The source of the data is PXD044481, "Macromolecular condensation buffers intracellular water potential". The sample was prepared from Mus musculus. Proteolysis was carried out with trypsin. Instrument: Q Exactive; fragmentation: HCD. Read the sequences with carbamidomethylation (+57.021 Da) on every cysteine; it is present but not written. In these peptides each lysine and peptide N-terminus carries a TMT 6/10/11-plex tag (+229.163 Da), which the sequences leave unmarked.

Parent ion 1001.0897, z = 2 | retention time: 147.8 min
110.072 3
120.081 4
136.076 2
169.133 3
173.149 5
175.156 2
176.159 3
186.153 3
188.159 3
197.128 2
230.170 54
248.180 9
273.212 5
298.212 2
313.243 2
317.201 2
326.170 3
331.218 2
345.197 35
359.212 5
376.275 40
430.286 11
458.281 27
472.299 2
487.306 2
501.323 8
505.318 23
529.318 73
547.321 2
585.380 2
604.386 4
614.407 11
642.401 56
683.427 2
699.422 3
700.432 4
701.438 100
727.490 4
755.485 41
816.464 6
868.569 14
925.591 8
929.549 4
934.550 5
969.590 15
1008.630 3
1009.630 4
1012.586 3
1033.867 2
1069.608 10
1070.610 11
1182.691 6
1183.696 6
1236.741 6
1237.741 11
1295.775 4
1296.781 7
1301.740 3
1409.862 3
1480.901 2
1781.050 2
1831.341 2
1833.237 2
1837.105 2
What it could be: {"DLAILLGM[Oxidation]LDPVEK": "secure"}
PTMs: oxidation on M8
Elemental formula: C85[13C]8H159N17[15N]2O26S
Precursor error: +0.7 ppm
Intensity explained: 84%
Bonds covered: 13 of 13
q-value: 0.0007
Organism: Mus musculus
Measured neutral mass: 2000.165 Da
Order not fixed by the main ion series: none
Peak assignments:
* 376.275 = y1
* 505.318 = y2
* 604.386 = y3
* 701.438 = y4
* 816.464 = y5
* 929.549 = y6
* 345.197 = b1
* 458.281 = b2
* 529.318 = b3
* 642.401 = b4
* 755.485 = b5
* 868.569 = b6
* 925.591 = b7
* 487.306 = y2-H2O
* 683.427 = y4-H2O
* 1012.586 = y7-CH4SO
* 1069.608 = y8-CH4SO
* 1182.691 = y9-CH4SO
* 1295.775 = y10-CH4SO
* 1008.630 = b8-CH4SO
* 1236.741 = b10-CH4SO
* 317.201 = a1
* 430.286 = a2
* 501.323 = a3
* 614.407 = a4
* 727.490 = a5
* 169.133 = PV-CO internal
* 197.128 = PV internal
* 298.212 = LAI internal
* 326.170 = LDP internal
* 230.170 = tag ion
* 1009.630 = b8-CH4SO M+1
* 1070.610 = y8-CH4SO M+1
* 1183.696 = y9-CH4SO M+1